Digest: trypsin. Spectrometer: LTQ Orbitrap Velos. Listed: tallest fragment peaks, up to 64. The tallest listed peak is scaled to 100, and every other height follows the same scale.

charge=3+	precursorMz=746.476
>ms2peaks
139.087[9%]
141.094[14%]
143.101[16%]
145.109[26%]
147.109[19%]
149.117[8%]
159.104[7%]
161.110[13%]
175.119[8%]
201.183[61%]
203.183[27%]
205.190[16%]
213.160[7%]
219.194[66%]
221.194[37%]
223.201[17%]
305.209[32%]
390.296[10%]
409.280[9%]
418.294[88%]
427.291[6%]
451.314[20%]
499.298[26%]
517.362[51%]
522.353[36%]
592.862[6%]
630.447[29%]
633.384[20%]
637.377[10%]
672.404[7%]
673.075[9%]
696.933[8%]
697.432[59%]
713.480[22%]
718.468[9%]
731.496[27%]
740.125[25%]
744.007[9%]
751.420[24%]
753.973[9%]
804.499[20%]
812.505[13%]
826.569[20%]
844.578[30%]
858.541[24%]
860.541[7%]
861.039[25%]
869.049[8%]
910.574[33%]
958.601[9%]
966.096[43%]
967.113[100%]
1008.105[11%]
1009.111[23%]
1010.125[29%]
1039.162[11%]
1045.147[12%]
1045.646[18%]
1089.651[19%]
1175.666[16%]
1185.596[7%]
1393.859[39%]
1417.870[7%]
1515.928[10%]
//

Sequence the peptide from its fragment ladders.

The precursor ion at m/z 746.476 carries charge 3+, so its neutral mass is 2236.406 Da.

The y-ion series, read from the C-terminus, with a start of 19.018 (water plus a proton):
y1 451.314: +432.296 = K(+304.21)
y2 522.353: +71.039 = A
y3 637.377: +115.024 = D
y4 751.420: +114.043 = N
y(n) 1393.859: +642.439 = a stretch that the mass alone does not identify
From the last y ion up to MH+: 843.55 = a stretch that the mass alone does not identify

b series read N-terminus first; origin at a proton (1.007):
b1 418.294: +417.287 = L/I with the terminal +304.21
b2 517.362: +99.068 = V
b3 630.447: +113.085 = L/I
b4 731.496: +101.049 = T
b5 844.578: +113.082 = L/I

From these steps alone: (itraq8)-LVLTL<gap 642.439>NDAK(itraq8). Leu and Ile weigh the same, so both are written L.

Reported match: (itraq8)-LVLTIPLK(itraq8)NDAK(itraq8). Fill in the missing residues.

Gap 642.439 -> PLK(itraq8) (642.437)
The peptide's calculated mass is 2236.429 Da.

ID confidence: 90%
Annotated peaks: 418.294 is b1, 697.432 is y7(2+), 517.362 is b2, 1393.859 is y7, 522.353 is y2, 910.574 is y11(2+), 305.209 is cleaved tag, 844.578 is b5, 630.447 is b3, 731.496 is b4, 861.039 is y10(2+), 751.420 is y4, 858.541 is b10(2+), 713.480 is b4-18, 804.499 is y9(2+), 826.569 is b5-18, 451.314 is y1, 390.296 is a1, 637.377 is y3, 753.973 is y8(2+), 744.007 is b8(2+), 213.160 is int(VL), 427.291 is int(VLTI)